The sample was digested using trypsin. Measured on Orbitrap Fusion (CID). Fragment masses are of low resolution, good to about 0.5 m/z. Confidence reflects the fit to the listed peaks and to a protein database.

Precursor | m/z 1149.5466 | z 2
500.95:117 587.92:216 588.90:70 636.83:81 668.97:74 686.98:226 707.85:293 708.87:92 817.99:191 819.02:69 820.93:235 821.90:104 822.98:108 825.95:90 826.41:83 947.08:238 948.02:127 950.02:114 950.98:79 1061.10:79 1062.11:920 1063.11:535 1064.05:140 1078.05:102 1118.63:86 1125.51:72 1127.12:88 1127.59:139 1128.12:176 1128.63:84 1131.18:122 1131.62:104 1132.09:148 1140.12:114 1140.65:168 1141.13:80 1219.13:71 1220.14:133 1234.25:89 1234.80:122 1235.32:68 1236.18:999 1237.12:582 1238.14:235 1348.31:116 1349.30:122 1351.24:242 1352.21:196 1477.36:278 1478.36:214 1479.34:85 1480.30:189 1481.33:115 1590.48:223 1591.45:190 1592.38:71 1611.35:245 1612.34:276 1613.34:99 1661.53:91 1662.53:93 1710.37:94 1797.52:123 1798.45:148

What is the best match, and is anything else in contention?
[TMT6plex]-GTLSVMEDSAQEIATC[Carbamidomethyl]NSR 99%

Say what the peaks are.
500.95: b3; 587.92: b4; 588.90: b4 M+1; 636.83: y5; 668.97: b5-H2O; 686.98: b5; 707.85: y6; 708.87: y6 M+1; 817.99: b6; 819.02: b6 M+1; 820.93: y7; 821.90: y7 M+1; 947.08: b7; 948.02: b7 M+1; 950.02: y8; 950.98: y8 M+1; 1061.10: y9-NH3; 1062.11: b8; 1063.11: b8 M+1; 1078.05: y9; 1131.18: b9-H2O or y10-H2O; 1140.12: parent-H2O++; 1219.13: y11-NH3; 1220.14: b10; 1236.18: y11; 1237.12: y11 M+1; 1348.31: b11; 1349.30: b11 M+1; 1351.24: y12; 1352.21: y12 M+1; 1477.36: b12; 1478.36: b12 M+1; 1480.30: y13; 1481.33: y13 M+1; 1590.48: b13; 1591.45: b13 M+1; 1611.35: y14; 1612.34: y14 M+1; 1661.53: b14; 1662.53: b14 M+1; 1710.37: y15; 1797.52: y16; 1798.45: y16 M+1

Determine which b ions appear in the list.
b3, b4, b5, b6, b7, b8, b10, b11, b12, b13 and b14.

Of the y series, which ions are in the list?
y5, y6, y7, y8, y9, y11, y12, y13, y14, y15 and y16.

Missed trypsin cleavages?
None present.

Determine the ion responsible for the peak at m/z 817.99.
The peak at m/z 817.99 is the ion b6, which here means the first 6 residues (GTLSVM), charge 1+.